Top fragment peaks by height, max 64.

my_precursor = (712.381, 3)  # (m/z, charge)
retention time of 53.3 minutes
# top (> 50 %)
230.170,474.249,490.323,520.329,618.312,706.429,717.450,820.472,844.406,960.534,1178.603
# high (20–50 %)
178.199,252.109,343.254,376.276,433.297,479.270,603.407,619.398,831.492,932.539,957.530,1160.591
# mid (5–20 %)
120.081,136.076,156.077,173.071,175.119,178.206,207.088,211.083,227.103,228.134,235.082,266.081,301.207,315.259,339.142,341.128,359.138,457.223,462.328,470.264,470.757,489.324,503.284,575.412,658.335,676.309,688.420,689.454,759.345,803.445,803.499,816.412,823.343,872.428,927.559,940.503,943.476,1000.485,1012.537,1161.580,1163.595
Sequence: (tmt)-IFINNEW(diox)HNSVSGK(tmt)
Assignment confidence: good
Formula: C90[13C]8H149N23[15N]2O28
Matched intensity: 69%
Backbone bonds with an ion: 13 of 13
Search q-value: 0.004
Source protein: Aldehyde dehydrogenase 1A1 (Aldh1a1, P24549)
Order taken from the database: none
Labelled peaks: 376.276 [y1+], 433.297 [y2+], 520.329 [y3+], 619.398 [y4+], 706.429 [y5+], 820.472 [y6+], 957.530 [y7+], 479.270 [y7++], 343.254 [b1+], 490.323 [b2+], 603.407 [b3+], 717.450 [b4+], 831.492 [b5+], 960.534 [b6+], 1178.603 [b7+], 658.335 [b8++], 688.420 [y5-H2O+], 803.445 [y6-NH3+], 940.503 [y7-NH3+], 470.264 [y7-H2O++], 470.757 [y7-NH3++], 1160.591 [b7-H2O+], 1161.580 [b7-NH3+], 315.259 [a1+], 462.328 [a2+], 575.412 [a3+], 689.454 [a4+], 803.499 [a5+], 932.539 [a6+], 228.134 [internal IN], 252.109 [internal HN], 339.142 [internal HNS], 120.081 [immonium F], 230.170 [whole tag]

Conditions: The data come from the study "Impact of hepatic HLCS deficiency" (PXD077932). This one is from Mus musculus. Sample conditions: run type: fraction series; material: liver; genotype: Hlcs floxed; time: 24 h fasted; tmt mix: eGFP-injected control and iCre-injected Hlcs liver knockout; fraction: 11. Enzyme used for proteolysis: trypsin. For these measurements the instrument was Orbitrap Fusion Lumos and fragmentation was done by HCD.